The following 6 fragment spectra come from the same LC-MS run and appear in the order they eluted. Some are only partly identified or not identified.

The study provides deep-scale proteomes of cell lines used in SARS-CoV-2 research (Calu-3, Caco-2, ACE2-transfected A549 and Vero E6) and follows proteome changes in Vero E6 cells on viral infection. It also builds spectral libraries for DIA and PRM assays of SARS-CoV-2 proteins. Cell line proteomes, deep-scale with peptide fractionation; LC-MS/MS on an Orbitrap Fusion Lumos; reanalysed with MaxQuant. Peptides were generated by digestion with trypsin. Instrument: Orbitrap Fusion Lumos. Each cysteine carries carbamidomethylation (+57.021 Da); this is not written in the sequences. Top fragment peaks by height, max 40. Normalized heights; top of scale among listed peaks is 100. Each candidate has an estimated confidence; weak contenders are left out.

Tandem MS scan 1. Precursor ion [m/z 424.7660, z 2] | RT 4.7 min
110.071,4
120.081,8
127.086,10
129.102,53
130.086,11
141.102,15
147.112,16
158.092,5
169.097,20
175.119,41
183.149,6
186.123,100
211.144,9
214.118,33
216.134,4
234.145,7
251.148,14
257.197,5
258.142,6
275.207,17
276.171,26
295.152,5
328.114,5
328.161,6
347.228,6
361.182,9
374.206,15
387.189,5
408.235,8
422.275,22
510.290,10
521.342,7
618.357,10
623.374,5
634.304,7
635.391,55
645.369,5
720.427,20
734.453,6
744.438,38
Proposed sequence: KPIYLSK (prob. 0.90)
Mods: none
Mass error: +0.8 ppm
Share of listed intensity explained: 20%
Explained peaks:
110.071,4 = none
120.081,8 = none
127.086,10 = none
129.102,53 = y1-H2O
130.086,11 = y1-NH3
141.102,15 = none
147.112,16 = y1
158.092,5 = none
169.097,20 = none
175.119,41 = none
183.149,6 = none
186.123,100 = none
211.144,9 = none
214.118,33 = none
216.134,4 = y2-H2O
234.145,7 = y2
251.148,14 = none
257.197,5 = none
258.142,6 = none
275.207,17 = none
276.171,26 = none
295.152,5 = none
328.114,5 = none
328.161,6 = none
347.228,6 = y3
361.182,9 = none
374.206,15 = none
387.189,5 = none
408.235,8 = none
422.275,22 = none
510.290,10 = y4
521.342,7 = none
618.357,10 = none
623.374,5 = y5
634.304,7 = none
635.391,55 = none
645.369,5 = none
720.427,20 = y6
734.453,6 = none
744.438,38 = none

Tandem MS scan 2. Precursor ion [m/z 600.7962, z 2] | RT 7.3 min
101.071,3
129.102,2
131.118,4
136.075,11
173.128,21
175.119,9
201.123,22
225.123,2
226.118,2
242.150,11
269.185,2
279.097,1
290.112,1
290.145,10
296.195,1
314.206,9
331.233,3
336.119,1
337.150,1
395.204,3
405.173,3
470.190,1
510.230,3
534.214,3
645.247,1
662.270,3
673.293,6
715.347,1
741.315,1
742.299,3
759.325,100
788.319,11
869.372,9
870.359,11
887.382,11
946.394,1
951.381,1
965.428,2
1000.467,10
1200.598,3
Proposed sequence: SLLQPQEDDR (prob. 0.99)
Mods: none
Mass error: -0.3 ppm
Share of listed intensity explained: 80%
Explained peaks:
101.071,3 = Q immonium
129.102,2 = none
131.118,4 = none
136.075,11 = none
173.128,21 = a2
175.119,9 = y1
201.123,22 = b2
225.123,2 = none
226.118,2 = internal-QP
242.150,11 = internal-LQ
269.185,2 = none
279.097,1 = none
290.112,1 = none
290.145,10 = y2
296.195,1 = b3-H2O
314.206,9 = b3
331.233,3 = none
336.119,1 = none
337.150,1 = none
395.204,3 = none
405.173,3 = y3
470.190,1 = internal-PQED
510.230,3 = none
534.214,3 = y4
645.247,1 = y5-NH3
662.270,3 = y5
673.293,6 = none
715.347,1 = none
741.315,1 = y6-H2O
742.299,3 = y6-NH3
759.325,100 = y6
788.319,11 = none
869.372,9 = y7-H2O
870.359,11 = y7-NH3
887.382,11 = y7
946.394,1 = none
951.381,1 = none
965.428,2 = none
1000.467,10 = y8
1200.598,3 = none

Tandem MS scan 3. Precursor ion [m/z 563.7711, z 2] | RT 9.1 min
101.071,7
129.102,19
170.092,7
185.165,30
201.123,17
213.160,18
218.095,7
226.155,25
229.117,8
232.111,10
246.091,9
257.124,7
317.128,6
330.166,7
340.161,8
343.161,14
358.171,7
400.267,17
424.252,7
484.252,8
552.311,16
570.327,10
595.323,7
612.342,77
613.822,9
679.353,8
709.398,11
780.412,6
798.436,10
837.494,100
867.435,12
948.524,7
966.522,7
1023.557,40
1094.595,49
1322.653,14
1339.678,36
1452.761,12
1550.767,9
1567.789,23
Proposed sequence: CVSTPFYPR (prob. 0.90)
Mods: only the fixed ones
Mass error: -0.1 ppm
Share of listed intensity explained: 6%
Explained peaks:
101.071,7 = none
129.102,19 = none
170.092,7 = none
185.165,30 = none
201.123,17 = none
213.160,18 = none
218.095,7 = none
226.155,25 = none
229.117,8 = none
232.111,10 = a2
246.091,9 = none
257.124,7 = none
317.128,6 = none
330.166,7 = none
340.161,8 = none
343.161,14 = none
358.171,7 = none
400.267,17 = none
424.252,7 = none
484.252,8 = none
552.311,16 = none
570.327,10 = none
595.323,7 = none
612.342,77 = none
613.822,9 = none
679.353,8 = y5
709.398,11 = none
780.412,6 = y6
798.436,10 = none
837.494,100 = none
867.435,12 = y7
948.524,7 = none
966.522,7 = y8
1023.557,40 = none
1094.595,49 = none
1322.653,14 = none
1339.678,36 = none
1452.761,12 = none
1550.767,9 = none
1567.789,23 = none

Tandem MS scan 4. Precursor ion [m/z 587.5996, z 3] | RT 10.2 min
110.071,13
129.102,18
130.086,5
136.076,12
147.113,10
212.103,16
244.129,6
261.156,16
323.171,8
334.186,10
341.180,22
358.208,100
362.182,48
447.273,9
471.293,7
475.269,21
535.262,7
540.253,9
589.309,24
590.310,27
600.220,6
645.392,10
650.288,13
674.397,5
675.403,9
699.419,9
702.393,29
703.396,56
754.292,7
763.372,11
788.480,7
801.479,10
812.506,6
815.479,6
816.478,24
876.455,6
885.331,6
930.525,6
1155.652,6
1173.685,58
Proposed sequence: CHSSQPGMLLDSWSR (prob. 0.90)
Mods: only the fixed ones
Mass error: -0.0 ppm
Share of listed intensity explained: 10%
Explained peaks:
110.071,13 = H immonium
129.102,18 = none
130.086,5 = none
136.076,12 = none
147.113,10 = none
212.103,16 = none
244.129,6 = none
261.156,16 = none
323.171,8 = none
334.186,10 = none
341.180,22 = none
358.208,100 = none
362.182,48 = none
447.273,9 = none
471.293,7 = none
475.269,21 = none
535.262,7 = y4
540.253,9 = none
589.309,24 = none
590.310,27 = none
600.220,6 = b5
645.392,10 = none
650.288,13 = y5
674.397,5 = none
675.403,9 = none
699.419,9 = none
702.393,29 = none
703.396,56 = none
754.292,7 = b7
763.372,11 = y6
788.480,7 = none
801.479,10 = none
812.506,6 = none
815.479,6 = none
816.478,24 = none
876.455,6 = y7
885.331,6 = b8
930.525,6 = none
1155.652,6 = none
1173.685,58 = none

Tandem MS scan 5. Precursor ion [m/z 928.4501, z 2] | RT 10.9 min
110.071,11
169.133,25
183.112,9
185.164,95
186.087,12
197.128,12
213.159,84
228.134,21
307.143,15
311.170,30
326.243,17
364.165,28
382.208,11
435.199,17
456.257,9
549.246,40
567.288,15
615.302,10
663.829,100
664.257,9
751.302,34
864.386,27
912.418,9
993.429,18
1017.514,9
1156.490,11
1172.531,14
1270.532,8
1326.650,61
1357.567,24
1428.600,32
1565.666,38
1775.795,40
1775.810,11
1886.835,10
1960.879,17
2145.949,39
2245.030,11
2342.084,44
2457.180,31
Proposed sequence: LASEEPPDDEEALATIR (prob. 0.60)
Explained peaks:
110.071,11 = none
169.133,25 = none
183.112,9 = none
185.164,95 = none
186.087,12 = none
197.128,12 = none
213.159,84 = none
228.134,21 = none
307.143,15 = none
311.170,30 = none
326.243,17 = none
364.165,28 = none
382.208,11 = none
435.199,17 = none
456.257,9 = none
549.246,40 = none
567.288,15 = none
615.302,10 = y11++
663.829,100 = y12++
664.257,9 = none
751.302,34 = none
864.386,27 = none
912.418,9 = none
993.429,18 = none
1017.514,9 = y9
1156.490,11 = none
1172.531,14 = none
1270.532,8 = none
1326.650,61 = y12
1357.567,24 = none
1428.600,32 = none
1565.666,38 = none
1775.795,40 = none
1775.810,11 = none
1886.835,10 = none
1960.879,17 = none
2145.949,39 = none
2245.030,11 = none
2342.084,44 = none
2457.180,31 = none

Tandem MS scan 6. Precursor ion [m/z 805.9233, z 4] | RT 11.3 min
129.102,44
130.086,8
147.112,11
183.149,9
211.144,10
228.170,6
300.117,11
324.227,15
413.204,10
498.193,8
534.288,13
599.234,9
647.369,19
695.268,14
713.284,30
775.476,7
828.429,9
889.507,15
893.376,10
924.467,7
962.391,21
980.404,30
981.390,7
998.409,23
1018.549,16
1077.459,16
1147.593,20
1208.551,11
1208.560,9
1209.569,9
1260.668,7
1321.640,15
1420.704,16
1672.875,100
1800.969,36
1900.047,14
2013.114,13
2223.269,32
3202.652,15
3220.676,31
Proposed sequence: TGSDHTNPTSPLLVKPSDLLEENKINSSVK (prob. 0.99)
Mods: none
Mass error: +0.6 ppm
Share of listed intensity explained: 91%
Explained peaks:
129.102,44 = y1-H2O
130.086,8 = y1-NH3
147.112,11 = y1
183.149,9 = internal-PL-CO
211.144,10 = internal-PL
228.170,6 = y2-H2O
300.117,11 = internal-PSD
324.227,15 = internal-PLL
413.204,10 = internal-PSDL
498.193,8 = b5
534.288,13 = y5
599.234,9 = b6
647.369,19 = y6
695.268,14 = b7-H2O
713.284,30 = b7
775.476,7 = none
828.429,9 = y15-NH3++
889.507,15 = y8
893.376,10 = b9-H2O
924.467,7 = b18++
962.391,21 = none
980.404,30 = b10-H2O
981.390,7 = b10-NH3
998.409,23 = b10
1018.549,16 = y9
1077.459,16 = b11-H2O
1147.593,20 = y10
1208.551,11 = b12
1208.560,9 = none
1209.569,9 = none
1260.668,7 = y11
1321.640,15 = b13
1420.704,16 = b14
1672.875,100 = y15
1800.969,36 = y16
1900.047,14 = y17
2013.114,13 = y18
2223.269,32 = y20
3202.652,15 = none
3220.676,31 = prec